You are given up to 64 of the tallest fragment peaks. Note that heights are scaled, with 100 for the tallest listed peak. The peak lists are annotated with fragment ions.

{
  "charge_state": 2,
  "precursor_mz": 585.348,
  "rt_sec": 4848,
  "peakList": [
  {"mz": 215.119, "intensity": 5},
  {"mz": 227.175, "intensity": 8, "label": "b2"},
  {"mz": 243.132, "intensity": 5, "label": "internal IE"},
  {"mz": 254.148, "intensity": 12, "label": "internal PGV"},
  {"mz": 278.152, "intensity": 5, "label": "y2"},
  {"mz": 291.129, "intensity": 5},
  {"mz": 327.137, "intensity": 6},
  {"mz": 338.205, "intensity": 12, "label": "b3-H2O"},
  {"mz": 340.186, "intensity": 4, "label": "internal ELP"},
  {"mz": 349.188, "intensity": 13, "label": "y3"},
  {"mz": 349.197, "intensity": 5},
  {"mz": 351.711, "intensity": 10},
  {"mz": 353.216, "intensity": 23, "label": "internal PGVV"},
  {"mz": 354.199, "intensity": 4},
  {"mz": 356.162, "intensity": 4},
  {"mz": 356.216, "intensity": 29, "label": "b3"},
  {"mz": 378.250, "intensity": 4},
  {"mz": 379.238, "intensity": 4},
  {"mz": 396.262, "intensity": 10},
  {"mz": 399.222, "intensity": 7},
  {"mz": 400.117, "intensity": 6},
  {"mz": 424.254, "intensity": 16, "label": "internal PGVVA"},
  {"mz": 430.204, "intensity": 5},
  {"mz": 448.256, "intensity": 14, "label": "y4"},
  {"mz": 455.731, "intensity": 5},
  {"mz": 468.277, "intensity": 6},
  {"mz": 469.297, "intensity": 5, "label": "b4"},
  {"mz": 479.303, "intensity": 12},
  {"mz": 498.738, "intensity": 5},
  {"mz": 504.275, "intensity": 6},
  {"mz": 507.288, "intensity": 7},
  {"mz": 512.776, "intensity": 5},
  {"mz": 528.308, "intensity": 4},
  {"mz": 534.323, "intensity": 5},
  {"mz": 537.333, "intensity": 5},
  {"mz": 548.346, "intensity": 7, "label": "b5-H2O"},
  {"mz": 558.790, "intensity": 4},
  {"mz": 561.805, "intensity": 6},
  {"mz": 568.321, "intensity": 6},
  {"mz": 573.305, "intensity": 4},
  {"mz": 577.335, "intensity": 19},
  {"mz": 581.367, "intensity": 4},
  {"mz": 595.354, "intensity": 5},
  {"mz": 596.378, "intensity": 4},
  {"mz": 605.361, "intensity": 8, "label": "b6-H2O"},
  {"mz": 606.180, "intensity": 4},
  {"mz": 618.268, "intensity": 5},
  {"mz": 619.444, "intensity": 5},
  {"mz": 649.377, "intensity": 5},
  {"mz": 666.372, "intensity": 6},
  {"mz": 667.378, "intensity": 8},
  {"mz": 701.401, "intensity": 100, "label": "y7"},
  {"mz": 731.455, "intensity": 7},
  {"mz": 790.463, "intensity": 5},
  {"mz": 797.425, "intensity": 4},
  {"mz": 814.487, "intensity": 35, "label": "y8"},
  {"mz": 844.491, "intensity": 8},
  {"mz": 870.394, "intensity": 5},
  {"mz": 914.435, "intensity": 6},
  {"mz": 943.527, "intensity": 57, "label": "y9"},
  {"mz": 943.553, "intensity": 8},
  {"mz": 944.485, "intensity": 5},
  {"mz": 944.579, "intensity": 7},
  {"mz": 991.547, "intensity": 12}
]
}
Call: LIELPGVVAMK [confident, 99%]
Modified residues: none
Elemental formula: C54H96N12O14S
Calculated mass: 1168.6890 Da
Bond coverage: 6 of 10
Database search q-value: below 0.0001
Protein match: Nucleoporin pom152 (pom152, O94385)
Position in protein: 1120-1130
Precursor neutral mass: 1168.681 Da
Stretches of unproven order: P5-V7, M10-K11

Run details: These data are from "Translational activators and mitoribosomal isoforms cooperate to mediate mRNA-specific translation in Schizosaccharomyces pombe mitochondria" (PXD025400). Origin (species): Schizosaccharomyces pombe 927. The protease here was trypsin. The instrument in this experiment was timsTOF Pro.